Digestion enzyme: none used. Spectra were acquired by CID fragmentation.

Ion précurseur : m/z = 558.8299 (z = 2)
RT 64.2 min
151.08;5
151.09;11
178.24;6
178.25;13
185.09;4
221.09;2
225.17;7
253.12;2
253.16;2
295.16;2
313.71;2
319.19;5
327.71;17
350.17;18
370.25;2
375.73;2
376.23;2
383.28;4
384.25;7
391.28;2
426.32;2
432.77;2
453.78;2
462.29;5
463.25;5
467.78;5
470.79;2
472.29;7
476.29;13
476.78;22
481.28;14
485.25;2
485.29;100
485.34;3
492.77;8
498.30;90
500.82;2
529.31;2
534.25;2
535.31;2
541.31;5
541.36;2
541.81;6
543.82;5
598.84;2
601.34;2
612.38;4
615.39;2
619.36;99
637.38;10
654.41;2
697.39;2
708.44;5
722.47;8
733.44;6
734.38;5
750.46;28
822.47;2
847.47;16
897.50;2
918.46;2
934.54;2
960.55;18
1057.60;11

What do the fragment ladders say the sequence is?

The precursor is at m/z 558.8299, its charge is 2+, and its neutral mass is 1115.645 Da.

y ladder as read from the C-terminus, with water plus a proton (19.018) as the base:
y2 253.12: +234.10 = a gap (could be A + Y, or F + S, or H + P, in either order)
y3 350.17: +97.05 = P
y4 463.25: +113.08 = L/I
y5 619.36: +156.11 = R
y6 734.38: +115.02 = D
y7 847.47: +113.09 = L/I
y8 960.55: +113.08 = L/I
MH+ minus the last y ion: 156.10 = R

b ions read from the N-terminal end; the starting point is a proton (1.007):
b? 383.28: +382.27 = an unread stretch
b? 498.30: +115.02 = D
b? 654.41: +156.11 = R

So far the sequence reads RLLDRLP[gap 234.10], with masses in place of the unread parts. Leu and Ile weigh the same, so both are written L.

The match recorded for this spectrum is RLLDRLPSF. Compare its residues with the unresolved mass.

234.10 = SF (calculated 234.100)
Peptide mass: 1115.645 Da (calculated).

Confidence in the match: 99%
Marked peaks:
m/z 253.12: y2 +SF
m/z 350.17: y3 +P
m/z 463.25: y4 +L
m/z 619.36: y5 +R
m/z 734.38: y6 +D
m/z 847.47: y7 +L
m/z 960.55: y8 +L
m/z 383.28: b3 +RLL
m/z 498.30: b4 +D
m/z 654.41: b5 +R
m/z 327.71: b5 2+
m/z 384.25: b6 2+ +L
m/z 432.77: b7 2+ +P
m/z 476.29: b8 2+ +S
m/z 601.34: y5-H2O
m/z 253.16: b2-NH3
m/z 481.28: b4-NH3
m/z 637.38: b5-NH3
m/z 319.19: b5-NH3 2+
m/z 750.46: b6-NH3
m/z 375.73: b6-NH3 2+
m/z 934.54: b8-NH3
m/z 467.78: b8-NH3 2+
m/z 185.09: internal PS